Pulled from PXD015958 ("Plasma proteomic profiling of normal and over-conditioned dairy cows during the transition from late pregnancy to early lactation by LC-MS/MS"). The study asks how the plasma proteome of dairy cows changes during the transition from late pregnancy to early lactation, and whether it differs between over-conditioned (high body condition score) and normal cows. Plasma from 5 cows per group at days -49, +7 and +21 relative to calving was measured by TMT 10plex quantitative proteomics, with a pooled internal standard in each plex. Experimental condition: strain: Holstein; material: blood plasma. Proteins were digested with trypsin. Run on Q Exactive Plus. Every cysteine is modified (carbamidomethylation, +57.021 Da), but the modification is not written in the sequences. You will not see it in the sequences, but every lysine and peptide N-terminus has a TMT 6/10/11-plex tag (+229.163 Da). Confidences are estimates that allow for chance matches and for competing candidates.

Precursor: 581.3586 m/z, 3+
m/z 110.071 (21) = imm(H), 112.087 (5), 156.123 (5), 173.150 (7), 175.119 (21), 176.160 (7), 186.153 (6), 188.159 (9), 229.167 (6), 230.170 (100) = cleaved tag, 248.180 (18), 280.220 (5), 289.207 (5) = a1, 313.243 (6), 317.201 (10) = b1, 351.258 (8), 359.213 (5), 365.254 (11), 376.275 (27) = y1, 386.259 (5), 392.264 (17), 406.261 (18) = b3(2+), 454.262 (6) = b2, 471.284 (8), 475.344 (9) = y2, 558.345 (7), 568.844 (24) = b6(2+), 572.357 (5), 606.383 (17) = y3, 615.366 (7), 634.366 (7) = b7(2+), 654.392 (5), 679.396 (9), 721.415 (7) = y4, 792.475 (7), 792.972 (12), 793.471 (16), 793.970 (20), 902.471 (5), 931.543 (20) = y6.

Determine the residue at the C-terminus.
K, that is, lysine.

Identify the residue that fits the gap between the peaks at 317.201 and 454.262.
The distance between the peaks is 137.061, which fits the residue mass of histidine (H), 137.059.

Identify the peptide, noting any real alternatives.
1. SHKPLDMVK	99%

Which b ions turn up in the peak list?
b1, b2, b3, b6 and b7.